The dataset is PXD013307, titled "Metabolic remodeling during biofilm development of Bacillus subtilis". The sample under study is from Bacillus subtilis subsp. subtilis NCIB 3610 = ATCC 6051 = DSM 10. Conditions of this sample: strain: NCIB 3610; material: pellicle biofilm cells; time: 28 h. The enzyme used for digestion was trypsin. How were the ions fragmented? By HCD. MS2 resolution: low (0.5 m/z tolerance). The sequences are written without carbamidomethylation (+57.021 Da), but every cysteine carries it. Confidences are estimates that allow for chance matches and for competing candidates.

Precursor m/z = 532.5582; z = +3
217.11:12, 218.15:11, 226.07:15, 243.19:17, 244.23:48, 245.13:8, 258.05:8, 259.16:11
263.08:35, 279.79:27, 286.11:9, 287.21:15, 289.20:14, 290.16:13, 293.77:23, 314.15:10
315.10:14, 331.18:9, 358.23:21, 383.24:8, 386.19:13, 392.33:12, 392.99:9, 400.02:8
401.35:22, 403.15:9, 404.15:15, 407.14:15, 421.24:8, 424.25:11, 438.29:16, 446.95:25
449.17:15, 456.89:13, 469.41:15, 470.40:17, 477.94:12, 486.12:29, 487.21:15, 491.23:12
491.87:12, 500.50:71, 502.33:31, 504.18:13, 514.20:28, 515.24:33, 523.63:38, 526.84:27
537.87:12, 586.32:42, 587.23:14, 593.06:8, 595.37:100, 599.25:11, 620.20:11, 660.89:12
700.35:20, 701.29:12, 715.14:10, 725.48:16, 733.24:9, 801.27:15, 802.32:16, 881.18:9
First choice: REYHECQADMEK
Posterior probability: 0.99
Modified residues: only the fixed ones; Intensity explained: 31%; Protein's organism: Bacillus subtilis; Order not fixed by the main ion series: R1-E2
Peak identities: {"407.14": "y3+ +MEK", "593.06": "y5+ +AD", "286.11": "b2+ +RE", "449.17": "b3+ +Y", "586.32": "b4+ +H", "293.77": "b4++", "358.23": "b5++ +E", "438.29": "b6++ +C", "502.33": "b7++ +Q", "537.87": "b8++ +A", "595.37": "b9++ +D", "660.89": "b10++ +M", "725.48": "b11++ +E", "421.24": "a3+", "526.84": "prec-H2O+++", "587.23": "b4+ iso1"}